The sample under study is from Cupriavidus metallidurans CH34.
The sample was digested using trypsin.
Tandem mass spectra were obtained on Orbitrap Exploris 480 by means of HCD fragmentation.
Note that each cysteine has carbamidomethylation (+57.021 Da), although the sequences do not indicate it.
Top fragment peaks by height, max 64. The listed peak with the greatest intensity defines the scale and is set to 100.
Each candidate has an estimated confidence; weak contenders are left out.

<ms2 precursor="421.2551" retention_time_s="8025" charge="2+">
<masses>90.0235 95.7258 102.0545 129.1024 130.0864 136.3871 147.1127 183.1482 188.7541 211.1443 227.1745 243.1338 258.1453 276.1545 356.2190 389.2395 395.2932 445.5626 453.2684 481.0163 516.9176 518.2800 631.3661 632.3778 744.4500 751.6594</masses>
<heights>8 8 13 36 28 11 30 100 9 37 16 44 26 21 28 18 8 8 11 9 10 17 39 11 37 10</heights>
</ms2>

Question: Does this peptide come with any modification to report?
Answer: No reportable modification.

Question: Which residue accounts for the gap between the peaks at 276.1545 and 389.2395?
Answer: The gap equals 113.0850 and corresponds to leucine or isoleucine (L/I), which has a residue mass of 113.0841.

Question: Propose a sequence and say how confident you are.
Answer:
* PLLELEK	99%

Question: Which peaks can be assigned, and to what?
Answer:
102.05: Imm-E
129.10: y1-H2O
130.09: y1-NH3
147.11: y1
183.15: a2
211.14: b2
227.17: LL internal
243.13: LE internal
258.15: y2-H2O
276.15: y2
356.22: LLE internal
389.24: y3
453.27: b4
518.28: y4
631.37: y5
744.45: y6